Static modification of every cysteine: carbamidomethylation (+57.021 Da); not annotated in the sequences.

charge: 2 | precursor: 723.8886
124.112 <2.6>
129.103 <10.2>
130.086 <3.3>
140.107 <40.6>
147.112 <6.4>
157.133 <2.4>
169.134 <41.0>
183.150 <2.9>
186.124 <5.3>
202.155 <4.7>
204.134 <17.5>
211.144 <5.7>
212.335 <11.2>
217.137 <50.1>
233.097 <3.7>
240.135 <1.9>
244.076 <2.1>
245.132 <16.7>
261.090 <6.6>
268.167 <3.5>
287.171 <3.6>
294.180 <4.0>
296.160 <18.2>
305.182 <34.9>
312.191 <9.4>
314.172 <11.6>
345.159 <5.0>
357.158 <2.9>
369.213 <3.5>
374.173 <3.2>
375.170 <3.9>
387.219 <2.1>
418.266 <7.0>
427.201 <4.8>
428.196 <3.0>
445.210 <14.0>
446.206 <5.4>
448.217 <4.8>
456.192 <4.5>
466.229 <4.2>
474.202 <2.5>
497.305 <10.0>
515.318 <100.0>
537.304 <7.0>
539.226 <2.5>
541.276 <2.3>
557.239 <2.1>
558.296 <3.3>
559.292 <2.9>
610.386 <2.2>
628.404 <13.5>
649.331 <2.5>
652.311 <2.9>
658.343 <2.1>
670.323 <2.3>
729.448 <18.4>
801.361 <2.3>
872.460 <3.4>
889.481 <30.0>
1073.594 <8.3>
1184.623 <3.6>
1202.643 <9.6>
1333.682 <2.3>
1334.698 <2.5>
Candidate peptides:
#1 IMEK(+56.03)CTLPLTGK (very likely)
Formula: C63H111N15O19S2
Monoisotopic mass: 1445.7622 Da
Cleavages seen: 11 of 11
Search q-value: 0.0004
Protein match: Succinyl-CoA:3-ketoacid coenzyme A transferase 1, mitochondrial (Oxct1, Q9D0K2)
Location: 452-463
Matched peaks:
124.112 <2.6> [?]
129.103 <10.2> [y1-H2O]
130.086 <3.3> [y1-NH3]
140.107 <40.6> [?]
147.112 <6.4> [y1]
157.133 <2.4> [?]
169.134 <41.0> [?]
183.150 <2.9> [int LP-CO]
186.124 <5.3> [y2-H2O]
202.155 <4.7> [?]
204.134 <17.5> [y2]
211.144 <5.7> [int LP]
212.335 <11.2> [?]
217.137 <50.1> [a2]
233.097 <3.7> [int ME-CO]
240.135 <1.9> [?]
244.076 <2.1> [?]
245.132 <16.7> [b2]
261.090 <6.6> [int ME]
268.167 <3.5> [?]
287.171 <3.6> [y3-H2O]
294.180 <4.0> [int TLP-H2O]
296.160 <18.2> [int EK(+56.03)-H2O]
305.182 <34.9> [y3]
312.191 <9.4> [int TLP]
314.172 <11.6> [int EK(+56.03)]
345.159 <5.0> [int K(+56.03)C]
357.158 <2.9> [int CTL-H2O]
369.213 <3.5> [int PLTG]
374.173 <3.2> [b3]
375.170 <3.9> [int CTL]
387.219 <2.1> [?]
418.266 <7.0> [y4]
427.201 <4.8> [int MEK(+56.03)-H2O]
428.196 <3.0> [int K(+56.03)CT-H2O]
445.210 <14.0> [int MEK(+56.03)]
446.206 <5.4> [int K(+56.03)CT]
448.217 <4.8> [?]
456.192 <4.5> [int EK(+56.03)C-H2O]
466.229 <4.2> [?]
474.202 <2.5> [int EK(+56.03)C]
497.305 <10.0> [y5-H2O]
515.318 <100.0> [y5]
537.304 <7.0> [y9++]
539.226 <2.5> [?]
541.276 <2.3> [?]
557.239 <2.1> [?]
558.296 <3.3> [b4]
559.292 <2.9> [int K(+56.03)CTL]
610.386 <2.2> [y6-H2O]
628.404 <13.5> [y6]
649.331 <2.5> [?]
652.311 <2.9> [?]
658.343 <2.1> [y11-H2O++]
670.323 <2.3> [?]
729.448 <18.4> [y7]
801.361 <2.3> [b6-H2O]
872.460 <3.4> [y8-NH3]
889.481 <30.0> [y8]
1073.594 <8.3> [y9]
1184.623 <3.6> [y10-H2O]
1202.643 <9.6> [y10]
1333.682 <2.3> [y11]
1334.698 <2.5> [?]

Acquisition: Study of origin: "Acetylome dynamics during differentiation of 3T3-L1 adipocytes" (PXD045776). The sample was taken from Mus musculus. Conditions of this sample: strain: 3T3-L1; material: differentiating adipocyte cells; extract: acetyl-lysine peptide immunoaffinity enrichment. Protease used: trypsin. MS/MS acquired on Q Exactive HF.